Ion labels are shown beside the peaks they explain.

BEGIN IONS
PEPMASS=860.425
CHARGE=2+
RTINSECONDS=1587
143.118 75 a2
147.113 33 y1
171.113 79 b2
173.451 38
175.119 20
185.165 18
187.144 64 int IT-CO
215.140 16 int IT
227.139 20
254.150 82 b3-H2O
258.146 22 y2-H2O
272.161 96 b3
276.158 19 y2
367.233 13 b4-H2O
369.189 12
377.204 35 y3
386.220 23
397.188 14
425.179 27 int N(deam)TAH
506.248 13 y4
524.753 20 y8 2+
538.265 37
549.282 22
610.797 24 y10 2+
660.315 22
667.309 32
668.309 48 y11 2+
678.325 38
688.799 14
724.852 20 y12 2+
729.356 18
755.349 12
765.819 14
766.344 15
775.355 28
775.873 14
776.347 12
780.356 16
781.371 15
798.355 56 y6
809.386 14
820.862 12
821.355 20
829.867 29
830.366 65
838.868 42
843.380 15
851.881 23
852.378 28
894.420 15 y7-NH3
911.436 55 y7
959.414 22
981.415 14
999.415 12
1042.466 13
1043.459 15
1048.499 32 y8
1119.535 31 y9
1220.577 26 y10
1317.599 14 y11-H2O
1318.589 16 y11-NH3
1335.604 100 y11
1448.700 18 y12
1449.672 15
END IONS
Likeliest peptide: GITIN(deam)TAHIEYETEK
P(correct): 99%
Formula: C75H118N18O28 | Matched intensity: 57% | Bonds covered: 12 of 14 | Organism: Fusobacterium nucleatum | Neutral mass: 1718.835 Da

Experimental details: The biological source of the sample is Fusobacterium nucleatum subsp. nucleatum ATCC 23726. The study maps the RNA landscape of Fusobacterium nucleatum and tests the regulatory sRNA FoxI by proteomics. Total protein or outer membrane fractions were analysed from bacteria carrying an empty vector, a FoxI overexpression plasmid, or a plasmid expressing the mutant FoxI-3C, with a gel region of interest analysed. Sample details: strain: ATCC 23726. Enzyme used for proteolysis: trypsin. MS2 spectra: HCD, acquired on Orbitrap Fusion.